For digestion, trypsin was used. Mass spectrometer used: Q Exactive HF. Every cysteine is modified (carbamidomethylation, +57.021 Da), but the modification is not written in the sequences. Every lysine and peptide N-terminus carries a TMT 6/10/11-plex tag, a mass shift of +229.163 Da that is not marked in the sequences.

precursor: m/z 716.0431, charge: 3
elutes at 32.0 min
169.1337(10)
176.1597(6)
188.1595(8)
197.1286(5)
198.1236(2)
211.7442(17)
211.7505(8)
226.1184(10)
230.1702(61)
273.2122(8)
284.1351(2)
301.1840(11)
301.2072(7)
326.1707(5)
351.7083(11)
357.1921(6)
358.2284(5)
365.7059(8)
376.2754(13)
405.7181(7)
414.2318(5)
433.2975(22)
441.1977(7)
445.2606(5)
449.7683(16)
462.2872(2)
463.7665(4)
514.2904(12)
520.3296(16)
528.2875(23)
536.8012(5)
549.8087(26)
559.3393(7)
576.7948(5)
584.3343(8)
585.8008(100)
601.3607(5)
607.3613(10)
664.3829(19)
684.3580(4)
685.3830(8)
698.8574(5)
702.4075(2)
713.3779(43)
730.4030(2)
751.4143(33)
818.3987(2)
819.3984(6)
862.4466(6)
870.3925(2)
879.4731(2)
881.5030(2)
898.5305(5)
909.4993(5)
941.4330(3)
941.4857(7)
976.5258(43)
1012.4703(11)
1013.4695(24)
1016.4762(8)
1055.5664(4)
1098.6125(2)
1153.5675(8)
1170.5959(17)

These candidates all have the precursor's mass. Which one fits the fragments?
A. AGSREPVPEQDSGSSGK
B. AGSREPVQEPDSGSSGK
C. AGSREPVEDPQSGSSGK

The answer is C.

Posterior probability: 99%
Peaks accounted for:
- 585.8008: b9^2+
- 230.1702: cleaved tag
- 713.3779: b5-NH3
- 976.5258: y8
- 751.4143: y6
- 528.2875: b8^2+
- 433.2975: y2
- 664.3829: y5
- 1170.5959: b9
- 520.3296: y3
- 376.2754: y1
- 301.1840: b4^2+
- 607.3613: y4
- 226.1184: internal PQ
- 169.1337: internal PV-CO
- 584.3343: b4-NH3
- 1153.5675: b9-NH3
- 365.7059: b5^2+
- 273.2122: a1
- 405.7181: b6-NH3^2+
- 301.2072: b1
- 441.1977: internal PVED
- 357.1921: b5-NH3^2+
- 862.4466: y7-NH3
- 909.4993: b7-NH3
- 576.7948: b9-H2O^2+
- 197.1286: internal PV
- 358.2284: b2
- 326.1707: internal EPV
- 414.2318: b6^2+
- 601.3607: b4
- 445.2606: b3
- 463.7665: b7^2+
- 1055.5664: b8
- 879.4731: y7
- 198.1236: internal PQ-CO
- 730.4030: b5
- 702.4075: a5